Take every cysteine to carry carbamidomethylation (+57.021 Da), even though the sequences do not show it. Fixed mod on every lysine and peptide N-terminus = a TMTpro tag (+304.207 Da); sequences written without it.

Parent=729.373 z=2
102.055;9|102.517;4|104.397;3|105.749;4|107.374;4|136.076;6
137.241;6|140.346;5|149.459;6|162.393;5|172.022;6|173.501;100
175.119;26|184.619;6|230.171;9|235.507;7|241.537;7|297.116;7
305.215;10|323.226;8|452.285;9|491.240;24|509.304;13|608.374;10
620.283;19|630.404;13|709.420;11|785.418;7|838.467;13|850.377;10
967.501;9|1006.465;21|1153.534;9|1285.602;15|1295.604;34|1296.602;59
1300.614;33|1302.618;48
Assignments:
m/z 102.055: Imm-E
m/z 175.119: y1
m/z 305.215: tag ion
m/z 452.285: b1
m/z 491.240: y4
m/z 509.304: b2
m/z 608.374: b3
m/z 620.283: y5
m/z 709.420: b4
m/z 838.467: b5
m/z 850.377: y7
m/z 967.501: b6
m/z 1006.465: y9
Likeliest peptide: FGVTEEGCVR (prob. 0.99)
Modified residues: only the fixed ones | Molecular formula: C56[13C]7H101N15[15N]2O20S | Intensity explained: 31% | Bond coverage: 7 of 9 | Residues the ladder does not order: G7-V9

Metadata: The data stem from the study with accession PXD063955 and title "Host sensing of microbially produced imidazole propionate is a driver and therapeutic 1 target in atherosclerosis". The material is from Mus musculus. Proteins were digested with trypsin. Mass spectrometer: Orbitrap Fusion. Fragmentation method: HCD.